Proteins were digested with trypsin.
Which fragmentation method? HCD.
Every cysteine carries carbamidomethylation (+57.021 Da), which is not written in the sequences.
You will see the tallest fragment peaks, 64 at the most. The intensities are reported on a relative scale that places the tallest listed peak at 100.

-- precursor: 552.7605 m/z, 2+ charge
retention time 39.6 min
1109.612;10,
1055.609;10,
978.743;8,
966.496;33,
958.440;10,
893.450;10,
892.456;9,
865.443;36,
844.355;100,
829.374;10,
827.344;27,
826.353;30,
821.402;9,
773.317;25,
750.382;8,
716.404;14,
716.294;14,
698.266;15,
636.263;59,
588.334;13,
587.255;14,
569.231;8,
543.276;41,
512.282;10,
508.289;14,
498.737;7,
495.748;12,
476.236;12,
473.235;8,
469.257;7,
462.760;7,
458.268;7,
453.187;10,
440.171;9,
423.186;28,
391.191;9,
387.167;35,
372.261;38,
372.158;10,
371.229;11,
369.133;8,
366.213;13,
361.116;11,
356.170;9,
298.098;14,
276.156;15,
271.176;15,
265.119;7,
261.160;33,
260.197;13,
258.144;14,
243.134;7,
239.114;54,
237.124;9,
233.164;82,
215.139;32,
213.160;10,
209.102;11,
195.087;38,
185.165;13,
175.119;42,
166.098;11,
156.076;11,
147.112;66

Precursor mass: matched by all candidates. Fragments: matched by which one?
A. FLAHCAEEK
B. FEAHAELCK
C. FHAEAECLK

FLAHCAEEK, labeled A.

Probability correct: 0.99
Peak assignments:
147.112 → y1
233.164 → a2
258.144 → y2-H2O
261.160 → b2
276.156 → y2
361.116 → internal CAE
369.133 → internal AHC
387.167 → y6++
440.171 → internal AHCA
469.257 → b4
476.236 → y4
636.263 → y5
773.317 → y6
826.353 → y7-H2O
827.344 → y7-NH3
829.374 → b7
844.355 → y7
Likely interfering peptide: HTYNAEQLK, 2+, precursor 552.28. Ions: b2 239.114, y2 260.197, b5 587.255, y5 588.334, y7 865.443, y8 966.496